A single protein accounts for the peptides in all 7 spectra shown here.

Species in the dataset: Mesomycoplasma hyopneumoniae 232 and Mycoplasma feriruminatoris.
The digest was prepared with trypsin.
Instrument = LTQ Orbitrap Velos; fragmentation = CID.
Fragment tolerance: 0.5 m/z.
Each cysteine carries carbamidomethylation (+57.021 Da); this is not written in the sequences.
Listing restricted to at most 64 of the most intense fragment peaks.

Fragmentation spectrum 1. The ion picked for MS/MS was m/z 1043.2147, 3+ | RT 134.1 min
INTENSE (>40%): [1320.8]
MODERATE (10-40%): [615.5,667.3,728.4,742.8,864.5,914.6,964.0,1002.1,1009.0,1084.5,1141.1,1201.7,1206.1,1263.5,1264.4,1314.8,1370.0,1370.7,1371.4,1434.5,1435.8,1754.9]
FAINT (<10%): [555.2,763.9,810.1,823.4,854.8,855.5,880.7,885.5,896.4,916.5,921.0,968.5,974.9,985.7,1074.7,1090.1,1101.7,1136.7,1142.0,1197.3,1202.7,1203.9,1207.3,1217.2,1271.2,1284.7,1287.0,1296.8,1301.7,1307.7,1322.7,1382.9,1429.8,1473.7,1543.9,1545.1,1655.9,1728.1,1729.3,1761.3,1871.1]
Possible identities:
1. LFEVNDENLQVVAINDLTDASVLAHLFK (99%)
Explained peaks: 615.5 y5; 728.4 y6; 914.6 y8; 985.7 y9; 1201.7 y11; 1314.8 y12; 1429.8 y13; 1543.9 y14; 1728.1 y16; 864.5 y16 2+; 1084.5 y20 2+; 1141.1 y21 2+; 1206.1 y22 2+; 1263.5 y23 2+; 1370.0 y25 2+; 1434.5 y26 2+; 1301.7 b11; 968.5 y9-NH3; 1296.8 y12-H2O; 855.5 y16-H2O 2+; 1284.7 b11-NH3; 964.0 b17 2+ or y18 2+

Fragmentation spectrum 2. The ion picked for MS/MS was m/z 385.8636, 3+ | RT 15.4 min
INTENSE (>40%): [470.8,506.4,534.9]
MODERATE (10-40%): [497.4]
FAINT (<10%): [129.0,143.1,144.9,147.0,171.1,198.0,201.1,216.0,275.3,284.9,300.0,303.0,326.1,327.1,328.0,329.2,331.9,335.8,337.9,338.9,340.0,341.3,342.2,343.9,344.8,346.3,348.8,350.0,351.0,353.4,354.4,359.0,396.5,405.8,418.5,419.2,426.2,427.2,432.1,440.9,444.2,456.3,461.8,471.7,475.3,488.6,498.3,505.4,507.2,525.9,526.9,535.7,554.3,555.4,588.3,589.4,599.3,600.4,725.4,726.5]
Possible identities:
1. SGASQHLEAGAK (99%)
Explained peaks: 275.3 y3; 346.3 y4; 475.3 y5; 588.3 y6; 470.8 y9 2+; 506.4 y10 2+; 534.9 y11 2+; 144.9 b2; 216.0 b3; 341.3 b7 2+; 329.2 y4-NH3; 497.4 y10-H2O 2+

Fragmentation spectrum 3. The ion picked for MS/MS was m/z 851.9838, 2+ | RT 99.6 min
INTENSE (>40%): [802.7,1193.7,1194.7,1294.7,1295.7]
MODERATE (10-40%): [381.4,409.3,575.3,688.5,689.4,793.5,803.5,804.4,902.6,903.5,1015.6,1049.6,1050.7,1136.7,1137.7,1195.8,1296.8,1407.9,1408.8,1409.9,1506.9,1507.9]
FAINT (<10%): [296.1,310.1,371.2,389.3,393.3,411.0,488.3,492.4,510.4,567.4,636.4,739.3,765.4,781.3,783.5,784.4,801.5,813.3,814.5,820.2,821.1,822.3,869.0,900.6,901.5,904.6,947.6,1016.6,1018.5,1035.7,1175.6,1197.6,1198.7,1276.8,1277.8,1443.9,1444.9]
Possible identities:
1. VPVITGSFVDLSVELK (99%)
Explained peaks: 389.3 y3; 488.3 y4; 575.3 y5; 688.5 y6; 803.5 y7; 902.6 y8; 1049.6 y9; 1136.7 y10; 1193.7 y11; 1294.7 y12; 1407.9 y13; 1506.9 y14; 802.7 y15 2+; 296.1 b3; 409.3 b4; 510.4 b5; 567.4 b6; 801.5 b8; 900.6 b9; 1015.6 b10; 1443.9 b14; 371.2 y3-H2O; 1175.6 y11-H2O; 1276.8 y12-H2O; 793.5 y15-H2O 2+; 492.4 b5-H2O; 636.4 b7-H2O; 783.5 b8-H2O; 1197.6 b12-H2O; 381.4 a4; 689.4 y6 13C; 784.4 b8-H2O 13C; 804.4 y7 13C; 903.5 y8 13C; 1016.6 b10 13C; 1050.7 y9 13C; 1137.7 y10 13C; 1194.7 y11 13C; 1295.7 y12 13C; 1408.8 y13 13C; 1444.9 b14 13C

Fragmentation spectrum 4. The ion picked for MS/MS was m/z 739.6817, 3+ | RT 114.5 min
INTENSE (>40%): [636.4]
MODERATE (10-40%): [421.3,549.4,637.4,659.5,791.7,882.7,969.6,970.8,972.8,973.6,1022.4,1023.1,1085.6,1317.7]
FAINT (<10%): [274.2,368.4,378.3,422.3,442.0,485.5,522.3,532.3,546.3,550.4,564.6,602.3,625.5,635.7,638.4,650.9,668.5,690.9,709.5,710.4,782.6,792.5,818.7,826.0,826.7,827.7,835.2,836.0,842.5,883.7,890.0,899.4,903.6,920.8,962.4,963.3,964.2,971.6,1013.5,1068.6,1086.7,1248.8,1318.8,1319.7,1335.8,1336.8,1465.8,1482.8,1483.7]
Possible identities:
1. LYTWYDNEYSFVSQFVR (99%)
Explained peaks: 274.2 y2; 421.3 y3; 549.4 y4; 636.4 y5; 368.4 y6 2+; 882.7 y7; 442.0 y7 2+; 969.6 y8; 485.5 y8 2+; 827.7 y13 2+; 970.8 y15 2+; 378.3 b3; 842.5 b6; 1085.6 b8; 668.5 b10 2+; 1482.8 b11; 791.7 b12 2+; 835.2 b13 2+; 972.8 b15 2+; 1022.4 b16 2+; 532.3 y4-NH3; 546.3 b4-H2O; 709.5 b5-H2O; 1317.7 b10-H2O; 659.5 b10-H2O 2+; 782.6 b12-H2O 2+; 826.0 b13-H2O 2+; 890.0 b14-H2O 2+; 422.3 y3 13C; 550.4 y4 13C; 637.4 y5 13C; 883.7 y7 13C; 1086.7 b8 13C; 1318.8 b10-H2O 13C

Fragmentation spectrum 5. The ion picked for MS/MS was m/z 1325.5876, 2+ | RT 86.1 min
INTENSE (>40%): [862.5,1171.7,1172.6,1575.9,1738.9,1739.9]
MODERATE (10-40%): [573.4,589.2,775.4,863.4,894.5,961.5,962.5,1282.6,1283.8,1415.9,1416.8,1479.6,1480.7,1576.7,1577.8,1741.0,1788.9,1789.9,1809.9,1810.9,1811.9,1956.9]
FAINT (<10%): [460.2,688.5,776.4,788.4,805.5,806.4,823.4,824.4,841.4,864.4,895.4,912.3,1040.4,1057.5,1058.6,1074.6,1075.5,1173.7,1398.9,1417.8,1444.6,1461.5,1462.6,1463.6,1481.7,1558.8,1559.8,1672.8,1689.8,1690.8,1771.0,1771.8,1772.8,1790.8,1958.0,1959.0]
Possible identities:
1. EYANESFAYCDEPIVSSDIIGDR (99%)
Explained peaks: 573.4 y5; 688.5 y6; 775.4 y7; 862.5 y8; 961.5 y9; 1074.6 y10; 1171.7 y11; 1415.9 y13; 1575.9 y14; 788.4 y14 2+; 1738.9 y15; 1809.9 y16; 1956.9 y17; 841.4 b7; 912.3 b8; 1075.5 b9; 1479.6 b12; 1689.8 b14; 1788.9 b15; 589.2 b5-H2O; 823.4 b7-H2O; 894.5 b8-H2O; 1057.5 b9-H2O; 1058.6 b9-NH3; 1461.5 b12-H2O; 1672.8 b14-NH3; 1771.8 b15-NH3; 460.2 b4-H2O or y4; 776.4 y7 13C; 863.4 y8 13C; 962.5 y9 13C; 1172.6 y11 13C; 1416.8 y13 13C; 1480.7 b12 13C; 1739.9 y15 13C; 1772.8 b15-NH3 13C; 1810.9 y16 13C; 1958.0 y17 13C

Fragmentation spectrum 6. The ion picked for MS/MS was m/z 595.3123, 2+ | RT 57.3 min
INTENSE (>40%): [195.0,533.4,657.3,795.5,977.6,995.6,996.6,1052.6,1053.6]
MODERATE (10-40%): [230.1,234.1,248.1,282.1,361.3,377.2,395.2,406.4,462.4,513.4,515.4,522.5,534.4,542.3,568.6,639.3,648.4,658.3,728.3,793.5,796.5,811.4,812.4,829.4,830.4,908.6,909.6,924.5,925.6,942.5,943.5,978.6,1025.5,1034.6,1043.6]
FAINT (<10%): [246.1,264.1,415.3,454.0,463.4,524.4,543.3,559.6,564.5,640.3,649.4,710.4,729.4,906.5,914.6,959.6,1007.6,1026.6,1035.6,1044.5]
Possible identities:
1. HGSIFDATLTK (99%)
Explained peaks: 248.1 y2; 361.3 y3; 462.4 y4; 533.4 y5; 648.4 y6; 795.5 y7; 908.6 y8; 995.6 y9; 1052.6 y10; 195.0 b2; 282.1 b3; 395.2 b4; 542.3 b5; 657.3 b6; 728.3 b7; 829.4 b8; 415.3 b8 2+; 942.5 b9; 1043.6 b10; 522.5 b10 2+; 230.1 y2-H2O; 515.4 y5-H2O; 1034.6 y10-H2O; 264.1 b3-H2O; 377.2 b4-H2O; 524.4 b5-H2O; 639.3 b6-H2O; 710.4 b7-H2O; 811.4 b8-H2O; 924.5 b9-H2O; 1025.5 b10-H2O; 463.4 y4 13C; 534.4 y5 13C; 543.3 b5 13C; 640.3 b6-H2O 13C; 649.4 y6 13C; 658.3 b6 13C; 729.4 b7 13C; 796.5 y7 13C; 812.4 b8-H2O 13C; 830.4 b8 13C; 909.6 y8 13C; 925.6 b9-H2O 13C; 943.5 b9 13C; 996.6 y9 13C; 1026.6 b10-H2O 13C; 1044.5 b10 13C; 1053.6 y10 13C

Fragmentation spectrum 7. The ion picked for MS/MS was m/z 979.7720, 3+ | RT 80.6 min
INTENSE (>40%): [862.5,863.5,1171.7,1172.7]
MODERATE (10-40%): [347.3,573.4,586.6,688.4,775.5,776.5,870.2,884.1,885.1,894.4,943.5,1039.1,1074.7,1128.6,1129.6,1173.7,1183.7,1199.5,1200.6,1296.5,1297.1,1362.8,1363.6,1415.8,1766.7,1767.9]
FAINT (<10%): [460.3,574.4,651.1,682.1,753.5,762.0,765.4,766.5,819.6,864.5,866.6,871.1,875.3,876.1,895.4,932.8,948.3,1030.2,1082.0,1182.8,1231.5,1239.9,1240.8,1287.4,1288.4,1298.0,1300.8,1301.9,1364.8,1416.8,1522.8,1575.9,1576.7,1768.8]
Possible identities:
1. MREYANESFAYCDEPIVSSDIIGDR (99%)
Explained peaks: 347.3 y3; 460.3 y4; 573.4 y5; 688.4 y6; 775.5 y7; 862.5 y8; 1074.7 y10; 1171.7 y11; 586.6 y11 2+; 1300.8 y12; 651.1 y12 2+; 1415.8 y13; 1575.9 y14; 870.2 y15 2+; 765.4 b6; 894.4 b7; 1128.6 b9; 1199.5 b10; 1522.8 b12; 762.0 b12 2+; 819.6 b13 2+; 1766.7 b14; 884.1 b14 2+; 1082.0 b18 2+; 1239.9 b21 2+; 1296.5 b22 2+; 943.5 y9-H2O; 574.4 y5 13C; 776.5 y7 13C; 863.5 y8 13C; 895.4 b7 13C; 1129.6 b9 13C; 1172.7 y11 13C; 1200.6 b10 13C; 1301.9 y12 13C; 1416.8 y13 13C; 1576.7 y14 13C; 1767.9 b14 13C

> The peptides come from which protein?
Glyceraldehyde-3-phosphate dehydrogenase (gap, Q602B4, Mesomycoplasma hyopneumoniae).

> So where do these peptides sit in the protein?
LFEVNDENLQVVAINDLTDASVLAHLFK (20-47), SGASQHLEAGAK (109-120), VPVITGSFVDLSVELK (238-253), MREYANESFAYCDEPIVSSDIIGDR (265-289), EYANESFAYCDEPIVSSDIIGDR (267-289), HGSIFDATLTK (290-300), LYTWYDNEYSFVSQFVR (312-328).

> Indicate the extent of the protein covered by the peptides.
The peptides include 109 of the 336 residues of the protein (32%).